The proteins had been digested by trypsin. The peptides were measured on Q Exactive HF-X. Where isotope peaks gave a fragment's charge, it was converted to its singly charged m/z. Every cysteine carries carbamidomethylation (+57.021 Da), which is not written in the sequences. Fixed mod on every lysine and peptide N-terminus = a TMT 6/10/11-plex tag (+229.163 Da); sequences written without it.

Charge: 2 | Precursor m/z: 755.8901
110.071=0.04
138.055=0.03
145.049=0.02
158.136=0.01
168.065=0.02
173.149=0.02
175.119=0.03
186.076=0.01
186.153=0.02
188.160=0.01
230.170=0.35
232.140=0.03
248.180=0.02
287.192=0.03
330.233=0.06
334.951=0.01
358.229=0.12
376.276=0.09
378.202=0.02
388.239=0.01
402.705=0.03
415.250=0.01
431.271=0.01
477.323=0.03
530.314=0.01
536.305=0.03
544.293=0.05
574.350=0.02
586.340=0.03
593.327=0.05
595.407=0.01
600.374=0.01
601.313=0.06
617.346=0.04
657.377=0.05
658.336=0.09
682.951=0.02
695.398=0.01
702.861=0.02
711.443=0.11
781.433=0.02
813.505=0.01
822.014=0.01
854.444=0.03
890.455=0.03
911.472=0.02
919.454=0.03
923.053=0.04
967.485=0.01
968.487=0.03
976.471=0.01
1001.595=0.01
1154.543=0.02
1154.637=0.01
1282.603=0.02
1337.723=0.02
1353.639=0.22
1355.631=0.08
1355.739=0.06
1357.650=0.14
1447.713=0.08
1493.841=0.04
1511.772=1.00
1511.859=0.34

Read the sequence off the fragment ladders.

Neutral mass 1509.766 Da (precursor m/z 755.8901, 2+).

From the C-terminus, the y series, with water plus one proton (19.018) as its origin:
y1 376.276: +357.258 = K(+229.16)
y2 536.305: +160.029 = C(+57.02)
y3 593.327: +57.022 = G
y 967.485: +374.158 = residues not identified by this step
End of the y ladder to MH+: 543.29 = a mass that would fit Q + W, after taking off the terminal +229.16

b series (read from the N-terminus; start 1.007, a proton):
b1 287.192: +286.185 = G with the terminal +229.16
b2 358.229: +71.037 = A
b3 415.250: +57.021 = G
b4 544.293: +129.043 = E
b5 601.313: +57.020 = G
b6 658.336: +57.023 = G

b 658.336 plus y 593.327 differs from the neutral mass plus two protons by 260.12 = a mass that would fit L/I + M(+15.99), or P + Y

Result: GAGEGG(260.12 Da)GCK, incomplete where a mass is shown.

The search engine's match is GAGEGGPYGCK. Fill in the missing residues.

260.12: PY, 260.116 by calculation
The whole peptide comes to 1509.765 Da, against 1509.766 measured.

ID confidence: confident
Ions assigned: y1 (376.276) | y2 (536.305) | y3 (593.327) | y7 (967.485) | b1 (287.192) | b2 (358.229) | b3 (415.250) | b4 (544.293) | b5 (601.313) | b6 (658.336) | a2 (330.233) | whole tag (230.170)